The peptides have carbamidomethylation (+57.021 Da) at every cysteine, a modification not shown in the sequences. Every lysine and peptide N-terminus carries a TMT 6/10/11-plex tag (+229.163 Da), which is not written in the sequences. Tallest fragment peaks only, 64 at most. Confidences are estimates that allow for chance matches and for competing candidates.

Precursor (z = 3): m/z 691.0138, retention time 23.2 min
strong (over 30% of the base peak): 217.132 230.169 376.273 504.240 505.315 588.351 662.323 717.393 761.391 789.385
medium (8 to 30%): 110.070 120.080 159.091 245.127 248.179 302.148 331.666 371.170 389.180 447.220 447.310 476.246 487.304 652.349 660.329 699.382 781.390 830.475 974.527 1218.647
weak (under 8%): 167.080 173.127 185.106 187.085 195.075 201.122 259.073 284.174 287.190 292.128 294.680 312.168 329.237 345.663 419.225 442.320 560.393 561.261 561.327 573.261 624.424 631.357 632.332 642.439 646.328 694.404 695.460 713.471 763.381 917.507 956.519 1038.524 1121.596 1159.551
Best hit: GCGWVPFGSLEM[Oxidation]EK, probability 99%
Explained intensity: 58%
Order not shown by the fragments: W4-V5, P6-F7, G8-L10
Peaks accounted for: 120.080 is immonium F; 159.091 is immonium W; 230.169 is tag ion; 287.190 is b(1); 292.128 is internal FGS; 302.148 is internal PFG; 376.273 is y(1); 389.180 is internal PFGS; 419.225 is a(2); 447.220 is b(2); 476.246 is a(3); 487.304 is y(2)-18; 504.240 is b(3); 505.315 is y(2); 588.351 is y(3)-64; 652.349 is y(3); 717.393 is y(4)-64; 761.391 is a(5); 763.381 is y(4)-18; 781.390 is y(4); 789.385 is b(5); 830.475 is y(5)-64; 917.507 is y(6)-64; 974.527 is y(7)-64; 1038.524 is y(7); 1121.596 is y(8)-64; 1159.551 is b(9)-18; 1218.647 is y(9)-64

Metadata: Digest: trypsin. Frag. method: HCD.